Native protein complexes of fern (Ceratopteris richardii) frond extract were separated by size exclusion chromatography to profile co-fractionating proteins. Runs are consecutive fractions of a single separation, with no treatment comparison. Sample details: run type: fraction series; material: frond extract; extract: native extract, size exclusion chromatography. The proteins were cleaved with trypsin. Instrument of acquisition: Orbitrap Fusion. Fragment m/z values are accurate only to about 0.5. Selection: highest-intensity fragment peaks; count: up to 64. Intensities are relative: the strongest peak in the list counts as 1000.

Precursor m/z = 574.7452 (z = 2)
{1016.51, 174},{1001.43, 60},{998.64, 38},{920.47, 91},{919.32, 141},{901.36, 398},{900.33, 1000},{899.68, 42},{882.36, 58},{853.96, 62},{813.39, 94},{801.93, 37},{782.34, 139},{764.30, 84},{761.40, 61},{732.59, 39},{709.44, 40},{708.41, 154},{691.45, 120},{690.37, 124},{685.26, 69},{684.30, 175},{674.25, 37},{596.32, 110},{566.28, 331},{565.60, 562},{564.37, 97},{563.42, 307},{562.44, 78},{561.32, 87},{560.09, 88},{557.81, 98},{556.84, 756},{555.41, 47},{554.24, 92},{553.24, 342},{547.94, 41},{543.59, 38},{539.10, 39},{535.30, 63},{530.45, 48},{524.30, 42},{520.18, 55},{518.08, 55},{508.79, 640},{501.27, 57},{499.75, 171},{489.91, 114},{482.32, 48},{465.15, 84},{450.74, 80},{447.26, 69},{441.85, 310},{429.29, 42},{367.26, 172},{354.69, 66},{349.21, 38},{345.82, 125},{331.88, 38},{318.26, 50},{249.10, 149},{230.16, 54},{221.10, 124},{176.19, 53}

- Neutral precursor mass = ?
  1147.476 Da, i.e. (m/z − 1.00728) × 2.

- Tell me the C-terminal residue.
  N = asparagine.

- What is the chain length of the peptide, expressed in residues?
  9 residues.

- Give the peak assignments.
  230.16: y2; 367.26: y3; 553.24: y4; 684.30: y5; 813.39: y6; 900.33: y7; 450.74: y7^2+; 1001.43: y8; 501.27: y8^2+; 249.10: b2; 465.15: b4; 596.32: b5; 782.34: b6; 919.32: b7; 1016.51: b8; 508.79: b8^2+; 349.21: y3-H2O; 882.36: y7-H2O; 441.85: y7-H2O^2+; 318.26: b3-H2O; 447.26: b4-H2O; 764.30: b6-H2O; 221.10: a2; 565.60: prec-H2O^2+; 554.24: y4 isotope; 685.26: y5 isotope; 901.36: y7 isotope; 920.47: b7 isotope

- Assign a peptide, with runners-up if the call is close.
  FTSEMWHPN - 99%

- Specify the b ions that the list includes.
  b2, b4, b5, b6, b7 and b8.

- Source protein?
  E2 ubiquitin-conjugating enzyme (KP509_25G020800, A0A8T2RQV6), residues 120 to 128 (other genes whose proteins hold it: 2).